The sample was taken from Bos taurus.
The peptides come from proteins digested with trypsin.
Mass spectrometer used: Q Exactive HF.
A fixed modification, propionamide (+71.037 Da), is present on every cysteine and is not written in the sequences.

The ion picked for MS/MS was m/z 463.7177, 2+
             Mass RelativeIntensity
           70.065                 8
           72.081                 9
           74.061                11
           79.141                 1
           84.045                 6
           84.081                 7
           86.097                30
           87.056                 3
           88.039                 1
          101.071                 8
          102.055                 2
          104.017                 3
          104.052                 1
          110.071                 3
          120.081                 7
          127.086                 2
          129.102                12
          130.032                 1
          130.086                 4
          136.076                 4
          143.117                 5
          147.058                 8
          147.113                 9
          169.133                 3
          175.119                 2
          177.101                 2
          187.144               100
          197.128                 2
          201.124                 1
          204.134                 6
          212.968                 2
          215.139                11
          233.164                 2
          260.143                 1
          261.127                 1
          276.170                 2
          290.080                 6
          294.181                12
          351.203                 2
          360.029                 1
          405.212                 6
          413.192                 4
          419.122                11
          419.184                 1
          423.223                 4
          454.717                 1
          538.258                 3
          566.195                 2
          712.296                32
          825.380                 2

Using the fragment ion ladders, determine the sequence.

The precursor has m/z 463.7177 and charge 2+, which gives a neutral mass of 925.421 Da.

The y series goes from the C-terminus, and its starting value is water plus a proton (19.018):
y1 147.113: +128.095 = K
y2 294.181: +147.068 = F
y3 423.223: +129.042 = E
y5 712.296: +289.073 = a gap (could be C(+71.04) + D, in either order)
y6 825.380: +113.084 = L/I
MH+ - last y ion: 101.05 = T

That gives TL[289.073 Da]EFK; these steps do not settle the rest. Each L may be isoleucine.

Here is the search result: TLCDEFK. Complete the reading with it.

C(+71.04)D weighs 289.073, for the gap of 289.073.
Its calculated mass is 925.422 Da, and the precursor gives 925.421.

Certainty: secure, 99%
Peak identities: 74.061 -> a1, 84.045 -> immonium E-H2O, 84.081 -> immonium K-NH3, 86.097 -> immonium L/I, 88.039 -> immonium D, 102.055 -> immonium E, 120.081 -> immonium F, 129.102 -> y1-H2O, 130.086 -> y1-NH3, 147.113 -> y1, 187.144 -> a2, 197.128 -> b2-H2O, 215.139 -> b2, 276.170 -> y2-H2O, 290.080 -> internal-CD, 294.181 -> y2, 405.212 -> y3-H2O, 413.192 -> y6++, 419.122 -> internal-CDE, 423.223 -> y3, 454.717 -> precursor-H2O++, 566.195 -> internal-CDEF, 712.296 -> y5, 825.380 -> y6